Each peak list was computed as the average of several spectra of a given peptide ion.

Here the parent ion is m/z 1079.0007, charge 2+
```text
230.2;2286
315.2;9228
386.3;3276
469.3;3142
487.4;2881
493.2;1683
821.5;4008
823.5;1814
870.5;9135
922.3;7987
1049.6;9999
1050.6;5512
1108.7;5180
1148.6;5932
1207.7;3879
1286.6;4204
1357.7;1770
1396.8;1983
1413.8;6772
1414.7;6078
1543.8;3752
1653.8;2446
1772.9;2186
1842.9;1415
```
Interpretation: TNVATQEGAHVVEDDVDETK - 0.90
Elemental formula: C88H141N25O38
Ions assigned: y2-H2O (230.2), b3 (315.2), b4 (386.3), b5-H2O (469.3), b5 (487.4), y7 (821.5), y17^2 (922.3), y9 (1049.6), y9 isotope (1050.6), b11 (1108.7), y10 (1148.6), b12 (1207.7), y13-NH3 (1396.8), y13 (1413.8), y13 isotope (1414.7), y15-NH3 (1653.8), y17 (1842.9)

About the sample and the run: The sample analysed here came from Zea mays. Fragment ions were generated by HCD. The fragment scans are low resolution (about ±0.5 m/z).